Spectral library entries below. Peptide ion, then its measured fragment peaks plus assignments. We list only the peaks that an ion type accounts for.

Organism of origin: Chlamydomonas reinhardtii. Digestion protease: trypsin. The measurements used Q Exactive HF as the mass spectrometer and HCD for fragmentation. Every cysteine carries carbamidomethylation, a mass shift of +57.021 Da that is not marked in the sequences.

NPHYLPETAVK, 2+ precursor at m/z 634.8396
110.072: 100 imm. H
129.102: 29 y1-H2O
130.086: 26 y1-NH3
136.076: 5 imm. Y
147.113: 50 y1
184.108: 7 a2
195.077: 15 b2-NH3
213.087: 6 ET-H2O internal
231.097: 13 ET internal
235.119: 12 PH internal
246.181: 19 y2
273.135: 33 HY-CO internal
301.129: 45 HY internal
310.141: 8 PET-H2O internal
317.218: 6 y3
328.150: 6 PET internal
331.151: 25 b3-H2O
349.162: 7 b3
399.187: 11 PETA internal
414.213: 19 HYL internal
418.265: 14 y4
498.258: 8 PETAV internal
529.288: 46 y9²⁺
625.310: 7 b5
625.826: 6 p-H2O²⁺
626.325: 10 p-NH3²⁺
644.364: 43 y6
757.445: 32 y7
920.508: 33 y8
1057.557: 8 y9
Estimated confidence: near certain

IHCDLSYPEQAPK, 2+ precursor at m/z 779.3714
101.071: 12 imm. Q
110.072: 44 imm. H
129.102: 26 y1-H2O
130.087: 13 y1-NH3
136.076: 44 imm. Y
147.113: 29 y1
223.155: 21 a2
244.166: 59 y2
251.150: 100 b2
297.156: 7 QAP internal
298.096: 15 HC internal
315.203: 12 y3
355.159: 28 PEQ internal
411.180: 20 b3
426.200: 19 PEQA internal
526.209: 15 b4
669.360: 49 y6
722.830: 20 y12²⁺
832.413: 7 y7
871.370: 9 b7-H2O
889.382: 9 b7
919.451: 10 y8
1032.537: 8 y9
1147.556: 11 y10
1307.593: 33 y11
Estimated confidence: near certain